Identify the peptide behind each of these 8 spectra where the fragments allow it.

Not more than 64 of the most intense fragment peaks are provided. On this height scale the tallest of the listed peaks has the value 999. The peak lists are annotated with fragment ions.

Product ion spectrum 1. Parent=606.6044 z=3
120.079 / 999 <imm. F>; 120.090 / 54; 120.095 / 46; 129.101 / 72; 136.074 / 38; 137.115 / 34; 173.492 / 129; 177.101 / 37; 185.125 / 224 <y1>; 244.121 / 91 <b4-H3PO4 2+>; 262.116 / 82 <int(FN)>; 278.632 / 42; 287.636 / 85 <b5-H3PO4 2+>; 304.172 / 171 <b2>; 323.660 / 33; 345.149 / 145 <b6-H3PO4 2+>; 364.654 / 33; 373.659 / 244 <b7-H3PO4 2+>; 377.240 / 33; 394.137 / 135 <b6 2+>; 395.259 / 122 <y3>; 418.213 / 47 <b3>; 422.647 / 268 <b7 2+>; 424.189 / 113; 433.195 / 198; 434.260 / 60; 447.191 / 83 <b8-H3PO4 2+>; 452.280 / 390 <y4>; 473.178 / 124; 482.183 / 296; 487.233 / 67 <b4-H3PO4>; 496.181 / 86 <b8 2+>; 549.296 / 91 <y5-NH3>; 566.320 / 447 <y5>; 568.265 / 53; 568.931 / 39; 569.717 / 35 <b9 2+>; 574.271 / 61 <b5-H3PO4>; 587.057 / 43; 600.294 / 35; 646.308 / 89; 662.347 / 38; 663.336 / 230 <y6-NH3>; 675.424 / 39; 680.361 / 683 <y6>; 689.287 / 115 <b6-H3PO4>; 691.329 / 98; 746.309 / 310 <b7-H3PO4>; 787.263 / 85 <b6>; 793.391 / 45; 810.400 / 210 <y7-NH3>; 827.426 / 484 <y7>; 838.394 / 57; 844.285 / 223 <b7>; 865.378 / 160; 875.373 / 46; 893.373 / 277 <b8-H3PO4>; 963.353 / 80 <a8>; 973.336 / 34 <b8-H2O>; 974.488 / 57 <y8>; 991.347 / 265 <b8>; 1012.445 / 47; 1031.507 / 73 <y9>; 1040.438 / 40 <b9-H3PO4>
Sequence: R(+10)HNS(ph)SDGFFNNGPLR(+10)
Probability: 90%
Runners-up: R(+10)HNSS(ph)DGFFNNGPLR(+10), 5%
Same sequence; the site is what is uncertain.

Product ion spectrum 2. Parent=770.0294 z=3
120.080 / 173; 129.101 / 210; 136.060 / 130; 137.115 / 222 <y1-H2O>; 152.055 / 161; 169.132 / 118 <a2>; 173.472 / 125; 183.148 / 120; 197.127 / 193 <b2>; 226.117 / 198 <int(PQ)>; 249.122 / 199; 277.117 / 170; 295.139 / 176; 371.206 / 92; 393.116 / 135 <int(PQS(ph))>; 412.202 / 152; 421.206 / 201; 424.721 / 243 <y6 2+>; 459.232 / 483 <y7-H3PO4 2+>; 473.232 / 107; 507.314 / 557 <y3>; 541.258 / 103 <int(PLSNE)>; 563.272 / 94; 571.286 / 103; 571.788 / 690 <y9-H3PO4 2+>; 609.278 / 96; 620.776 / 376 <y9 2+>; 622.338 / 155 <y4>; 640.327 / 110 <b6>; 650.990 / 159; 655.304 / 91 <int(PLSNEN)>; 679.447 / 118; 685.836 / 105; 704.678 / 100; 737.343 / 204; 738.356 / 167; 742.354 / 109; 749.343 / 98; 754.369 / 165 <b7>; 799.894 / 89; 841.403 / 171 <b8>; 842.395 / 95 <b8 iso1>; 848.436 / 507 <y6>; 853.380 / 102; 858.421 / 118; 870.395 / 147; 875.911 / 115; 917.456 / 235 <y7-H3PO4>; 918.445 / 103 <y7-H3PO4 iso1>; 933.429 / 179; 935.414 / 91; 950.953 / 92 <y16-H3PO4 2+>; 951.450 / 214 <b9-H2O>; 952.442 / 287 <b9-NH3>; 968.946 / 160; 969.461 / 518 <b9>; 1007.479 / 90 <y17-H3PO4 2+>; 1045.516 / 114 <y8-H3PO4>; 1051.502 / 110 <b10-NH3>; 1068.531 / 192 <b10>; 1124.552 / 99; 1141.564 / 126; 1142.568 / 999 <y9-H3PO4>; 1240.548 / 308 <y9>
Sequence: VPLSNENSQVPQS(ph)PEDWR(+10)K(+8)
Probability: 98%

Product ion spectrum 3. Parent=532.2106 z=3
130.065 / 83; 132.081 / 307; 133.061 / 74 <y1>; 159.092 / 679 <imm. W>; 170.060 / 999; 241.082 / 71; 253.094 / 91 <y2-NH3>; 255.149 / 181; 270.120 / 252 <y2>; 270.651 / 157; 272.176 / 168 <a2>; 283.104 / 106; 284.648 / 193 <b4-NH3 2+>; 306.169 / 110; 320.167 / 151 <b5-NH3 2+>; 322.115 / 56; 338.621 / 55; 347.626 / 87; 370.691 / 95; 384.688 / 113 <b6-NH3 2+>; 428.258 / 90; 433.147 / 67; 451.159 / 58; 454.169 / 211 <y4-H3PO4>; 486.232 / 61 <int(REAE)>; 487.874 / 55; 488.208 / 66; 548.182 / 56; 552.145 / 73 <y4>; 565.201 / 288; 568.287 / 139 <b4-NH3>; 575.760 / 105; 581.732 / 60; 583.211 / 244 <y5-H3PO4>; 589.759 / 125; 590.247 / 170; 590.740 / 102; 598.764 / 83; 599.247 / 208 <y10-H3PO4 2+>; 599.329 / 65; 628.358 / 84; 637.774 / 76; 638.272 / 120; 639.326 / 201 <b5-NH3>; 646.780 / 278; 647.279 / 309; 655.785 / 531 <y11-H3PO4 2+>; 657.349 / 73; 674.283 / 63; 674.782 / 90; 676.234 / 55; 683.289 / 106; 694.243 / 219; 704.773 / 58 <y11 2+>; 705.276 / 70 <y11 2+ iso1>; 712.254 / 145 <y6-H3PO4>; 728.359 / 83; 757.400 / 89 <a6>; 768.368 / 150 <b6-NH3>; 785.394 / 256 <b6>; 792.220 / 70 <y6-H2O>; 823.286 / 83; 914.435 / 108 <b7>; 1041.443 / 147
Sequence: WLREAEEES(ph)DHN
Probability: 99%

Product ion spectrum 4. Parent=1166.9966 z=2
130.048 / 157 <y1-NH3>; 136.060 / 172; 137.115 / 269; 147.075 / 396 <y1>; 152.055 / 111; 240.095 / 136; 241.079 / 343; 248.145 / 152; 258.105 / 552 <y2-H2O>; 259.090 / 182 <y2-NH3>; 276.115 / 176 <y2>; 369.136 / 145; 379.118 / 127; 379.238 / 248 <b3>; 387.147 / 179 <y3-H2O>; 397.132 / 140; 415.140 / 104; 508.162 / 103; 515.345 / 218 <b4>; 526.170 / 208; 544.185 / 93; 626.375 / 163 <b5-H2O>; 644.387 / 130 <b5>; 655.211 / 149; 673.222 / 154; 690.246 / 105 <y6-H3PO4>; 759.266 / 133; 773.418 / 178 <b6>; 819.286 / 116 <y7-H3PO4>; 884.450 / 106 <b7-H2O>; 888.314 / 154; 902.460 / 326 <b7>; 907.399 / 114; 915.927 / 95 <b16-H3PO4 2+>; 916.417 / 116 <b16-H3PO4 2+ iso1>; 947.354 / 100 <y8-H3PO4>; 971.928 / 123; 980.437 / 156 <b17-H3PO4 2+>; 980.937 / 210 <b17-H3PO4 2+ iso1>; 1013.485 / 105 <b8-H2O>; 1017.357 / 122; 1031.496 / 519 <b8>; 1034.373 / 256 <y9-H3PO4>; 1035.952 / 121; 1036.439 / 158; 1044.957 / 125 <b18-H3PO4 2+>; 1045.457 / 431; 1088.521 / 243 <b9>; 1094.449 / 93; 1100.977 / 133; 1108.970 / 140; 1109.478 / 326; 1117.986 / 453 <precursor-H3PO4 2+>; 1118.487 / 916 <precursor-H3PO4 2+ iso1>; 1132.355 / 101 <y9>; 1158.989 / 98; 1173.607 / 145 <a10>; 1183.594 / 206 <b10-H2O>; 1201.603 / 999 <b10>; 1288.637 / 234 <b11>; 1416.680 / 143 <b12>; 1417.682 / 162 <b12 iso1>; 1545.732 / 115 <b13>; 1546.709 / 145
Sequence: K(+8)LEK(+8)EEEEGISQES(ph)SEEEQ
Probability: 55%
Runners-up: K(+8)LEK(+8)EEEEGISQESS(ph)EEEQ, 45%
Same sequence; the site is what is uncertain.

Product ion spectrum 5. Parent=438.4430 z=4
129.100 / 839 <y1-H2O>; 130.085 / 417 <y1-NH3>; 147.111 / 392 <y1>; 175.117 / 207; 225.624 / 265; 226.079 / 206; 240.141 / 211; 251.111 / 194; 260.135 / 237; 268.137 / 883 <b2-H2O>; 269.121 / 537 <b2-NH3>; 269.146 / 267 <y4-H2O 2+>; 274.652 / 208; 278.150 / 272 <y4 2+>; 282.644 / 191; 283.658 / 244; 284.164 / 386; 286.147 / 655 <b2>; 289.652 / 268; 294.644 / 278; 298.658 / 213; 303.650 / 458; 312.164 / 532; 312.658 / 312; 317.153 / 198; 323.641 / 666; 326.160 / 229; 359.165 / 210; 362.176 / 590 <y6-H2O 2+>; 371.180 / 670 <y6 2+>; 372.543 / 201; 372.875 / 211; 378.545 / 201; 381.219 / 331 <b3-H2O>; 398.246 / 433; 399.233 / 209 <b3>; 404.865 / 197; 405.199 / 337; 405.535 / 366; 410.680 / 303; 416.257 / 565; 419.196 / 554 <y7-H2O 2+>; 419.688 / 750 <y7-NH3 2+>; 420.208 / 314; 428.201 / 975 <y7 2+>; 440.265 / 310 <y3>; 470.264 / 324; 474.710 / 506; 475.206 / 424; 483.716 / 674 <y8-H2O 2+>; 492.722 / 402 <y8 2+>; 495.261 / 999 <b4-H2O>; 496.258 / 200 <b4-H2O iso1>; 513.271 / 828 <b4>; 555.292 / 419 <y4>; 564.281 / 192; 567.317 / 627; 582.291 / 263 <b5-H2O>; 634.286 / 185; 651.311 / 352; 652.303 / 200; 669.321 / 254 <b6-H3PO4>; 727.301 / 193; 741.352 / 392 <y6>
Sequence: ERLNSS(ph)ENGEDRHK
Probability: 55%
Runners-up: ERLNS(ph)SENGEDRHK, 40%
Same sequence; the site is what is uncertain.

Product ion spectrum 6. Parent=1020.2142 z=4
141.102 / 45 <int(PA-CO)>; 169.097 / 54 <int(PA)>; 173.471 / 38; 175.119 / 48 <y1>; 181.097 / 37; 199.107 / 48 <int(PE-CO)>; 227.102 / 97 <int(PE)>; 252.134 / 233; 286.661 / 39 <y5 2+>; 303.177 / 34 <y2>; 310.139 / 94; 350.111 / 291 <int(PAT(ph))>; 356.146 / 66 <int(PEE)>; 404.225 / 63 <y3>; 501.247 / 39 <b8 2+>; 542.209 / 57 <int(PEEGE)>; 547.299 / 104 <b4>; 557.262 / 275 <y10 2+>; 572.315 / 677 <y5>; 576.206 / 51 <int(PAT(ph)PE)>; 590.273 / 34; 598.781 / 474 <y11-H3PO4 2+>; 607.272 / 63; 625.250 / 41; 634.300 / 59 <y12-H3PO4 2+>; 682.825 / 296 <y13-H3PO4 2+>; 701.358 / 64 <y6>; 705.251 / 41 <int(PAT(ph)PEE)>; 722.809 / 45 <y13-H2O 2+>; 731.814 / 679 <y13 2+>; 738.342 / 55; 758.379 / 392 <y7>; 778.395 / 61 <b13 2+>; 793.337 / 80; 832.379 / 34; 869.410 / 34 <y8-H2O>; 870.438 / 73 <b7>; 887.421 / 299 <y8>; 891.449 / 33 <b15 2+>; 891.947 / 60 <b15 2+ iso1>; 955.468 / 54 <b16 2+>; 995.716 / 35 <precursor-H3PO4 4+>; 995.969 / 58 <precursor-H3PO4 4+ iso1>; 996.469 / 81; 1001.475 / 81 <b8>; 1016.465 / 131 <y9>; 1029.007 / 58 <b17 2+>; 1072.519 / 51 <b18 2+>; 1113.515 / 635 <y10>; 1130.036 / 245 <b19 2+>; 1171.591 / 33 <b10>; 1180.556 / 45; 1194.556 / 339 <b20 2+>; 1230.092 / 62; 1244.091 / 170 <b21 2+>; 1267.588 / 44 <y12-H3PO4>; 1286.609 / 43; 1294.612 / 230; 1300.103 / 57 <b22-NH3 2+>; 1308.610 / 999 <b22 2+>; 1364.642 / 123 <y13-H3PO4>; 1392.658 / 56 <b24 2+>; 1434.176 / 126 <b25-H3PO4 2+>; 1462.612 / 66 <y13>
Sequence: RYVQPPEMIGPMRPEQFSDEVEPAT(ph)PEEGEPATQR
Probability: 99%

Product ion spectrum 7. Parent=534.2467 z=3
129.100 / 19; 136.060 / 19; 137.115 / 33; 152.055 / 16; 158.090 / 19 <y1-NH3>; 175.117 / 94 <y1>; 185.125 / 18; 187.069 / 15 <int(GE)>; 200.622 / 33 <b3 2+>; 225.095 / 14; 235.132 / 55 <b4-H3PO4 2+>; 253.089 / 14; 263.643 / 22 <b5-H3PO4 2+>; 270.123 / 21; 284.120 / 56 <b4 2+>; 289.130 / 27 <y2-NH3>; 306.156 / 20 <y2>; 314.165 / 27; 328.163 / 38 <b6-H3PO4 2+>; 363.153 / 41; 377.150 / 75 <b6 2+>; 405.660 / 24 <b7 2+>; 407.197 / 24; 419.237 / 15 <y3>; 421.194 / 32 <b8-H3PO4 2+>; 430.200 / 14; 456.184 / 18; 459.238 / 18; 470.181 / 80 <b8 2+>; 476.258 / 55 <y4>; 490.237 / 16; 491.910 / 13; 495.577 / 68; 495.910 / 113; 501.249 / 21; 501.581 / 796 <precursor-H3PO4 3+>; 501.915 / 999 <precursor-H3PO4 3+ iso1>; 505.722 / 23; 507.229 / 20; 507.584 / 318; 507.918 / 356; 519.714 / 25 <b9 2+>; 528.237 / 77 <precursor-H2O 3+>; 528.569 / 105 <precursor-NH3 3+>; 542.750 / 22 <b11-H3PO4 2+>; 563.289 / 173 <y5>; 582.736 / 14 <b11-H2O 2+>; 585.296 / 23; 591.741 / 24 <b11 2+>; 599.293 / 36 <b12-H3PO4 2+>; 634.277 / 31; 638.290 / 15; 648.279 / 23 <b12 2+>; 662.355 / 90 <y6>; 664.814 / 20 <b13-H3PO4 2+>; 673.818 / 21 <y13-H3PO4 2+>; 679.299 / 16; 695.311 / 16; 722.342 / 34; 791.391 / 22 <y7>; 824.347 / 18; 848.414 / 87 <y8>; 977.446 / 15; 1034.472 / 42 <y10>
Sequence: RSRS(ph)GEGEVSGLMR
Probability: 85%
Runners-up: RS(ph)RSGEGEVSGLMR, 15%
Same sequence; the site is what is uncertain.

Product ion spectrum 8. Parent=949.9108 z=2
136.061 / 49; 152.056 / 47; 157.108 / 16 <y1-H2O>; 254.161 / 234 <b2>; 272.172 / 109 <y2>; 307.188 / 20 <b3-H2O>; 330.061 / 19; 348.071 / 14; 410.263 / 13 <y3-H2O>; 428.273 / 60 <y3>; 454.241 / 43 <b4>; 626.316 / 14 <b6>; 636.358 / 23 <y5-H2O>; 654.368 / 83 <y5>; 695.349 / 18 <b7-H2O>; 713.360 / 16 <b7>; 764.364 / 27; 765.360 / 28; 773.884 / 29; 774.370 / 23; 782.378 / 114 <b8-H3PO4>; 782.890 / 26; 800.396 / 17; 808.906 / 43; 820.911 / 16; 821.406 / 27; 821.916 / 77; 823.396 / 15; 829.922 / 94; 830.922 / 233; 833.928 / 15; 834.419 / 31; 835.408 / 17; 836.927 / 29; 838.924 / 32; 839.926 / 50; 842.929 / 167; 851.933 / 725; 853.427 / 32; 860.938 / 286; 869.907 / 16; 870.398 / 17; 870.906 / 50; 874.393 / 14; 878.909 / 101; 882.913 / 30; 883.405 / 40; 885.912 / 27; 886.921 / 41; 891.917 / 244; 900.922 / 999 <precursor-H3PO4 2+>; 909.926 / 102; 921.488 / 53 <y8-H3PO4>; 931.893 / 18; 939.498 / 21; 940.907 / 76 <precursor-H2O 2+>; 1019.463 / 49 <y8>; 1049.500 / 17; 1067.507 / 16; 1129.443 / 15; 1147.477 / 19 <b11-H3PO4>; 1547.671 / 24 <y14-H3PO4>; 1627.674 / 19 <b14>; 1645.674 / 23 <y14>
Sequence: RPAEATSS(ph)PTS(ph)PERPR
Probability: 90%
Runners-up: RPAEATSS(ph)PT(ph)SPERPR, 5%
Same sequence; the site is what is uncertain.

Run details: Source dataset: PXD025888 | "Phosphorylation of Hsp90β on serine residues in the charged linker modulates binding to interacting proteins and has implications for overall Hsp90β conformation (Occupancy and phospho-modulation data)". Derived from Homo sapiens. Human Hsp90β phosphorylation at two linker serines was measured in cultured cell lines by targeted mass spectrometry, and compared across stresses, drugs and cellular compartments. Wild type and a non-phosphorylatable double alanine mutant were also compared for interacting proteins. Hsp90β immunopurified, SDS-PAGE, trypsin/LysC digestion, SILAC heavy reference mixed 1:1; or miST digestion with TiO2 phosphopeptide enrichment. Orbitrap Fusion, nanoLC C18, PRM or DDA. Measurements were performed with Orbitrap Fusion as the instrument.